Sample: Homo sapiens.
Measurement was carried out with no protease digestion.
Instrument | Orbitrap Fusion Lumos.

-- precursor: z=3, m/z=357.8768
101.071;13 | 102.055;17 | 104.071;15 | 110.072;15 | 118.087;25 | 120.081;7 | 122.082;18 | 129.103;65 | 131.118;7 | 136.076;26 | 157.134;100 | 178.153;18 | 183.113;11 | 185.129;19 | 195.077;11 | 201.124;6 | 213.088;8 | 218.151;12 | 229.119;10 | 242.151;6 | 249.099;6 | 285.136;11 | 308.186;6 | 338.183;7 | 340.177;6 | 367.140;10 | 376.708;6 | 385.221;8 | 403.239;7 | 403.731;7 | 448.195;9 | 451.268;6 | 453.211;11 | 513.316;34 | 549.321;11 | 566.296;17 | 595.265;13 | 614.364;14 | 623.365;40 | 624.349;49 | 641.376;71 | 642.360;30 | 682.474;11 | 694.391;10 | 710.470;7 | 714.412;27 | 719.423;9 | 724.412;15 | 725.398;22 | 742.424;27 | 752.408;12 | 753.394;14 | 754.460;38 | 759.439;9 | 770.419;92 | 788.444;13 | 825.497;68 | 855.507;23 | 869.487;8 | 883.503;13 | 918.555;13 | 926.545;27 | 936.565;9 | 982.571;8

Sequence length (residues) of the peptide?
It contains 9 residues.

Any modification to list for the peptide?
The answer is no.

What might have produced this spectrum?
ALQKRLDEV - 99%

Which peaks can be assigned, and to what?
[(118.087, "y1"), (759.439, "y6"), (185.129, "b2"), (710.470, "b6"), (825.497, "b7"), (229.119, "y2-18"), (869.487, "y7-18"), (982.571, "y8-18"), (157.134, "a2"), (682.474, "a6"), (385.221, "RLD internal"), (513.316, "KRLD internal"), (101.071, "imm(Q)"), (102.055, "imm(E)")]

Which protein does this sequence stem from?
Ribosome-binding protein 1 (RRBP1, Q9P2E9), residues 879 to 887.

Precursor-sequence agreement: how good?
Calculated m/z: 357.8767; error: +0.2 ppm.

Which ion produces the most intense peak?
m/z 157.134 is assigned as a2, that is, the first 2 residues (AL), charge 1+, minus CO.

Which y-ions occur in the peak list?
y1 and y6.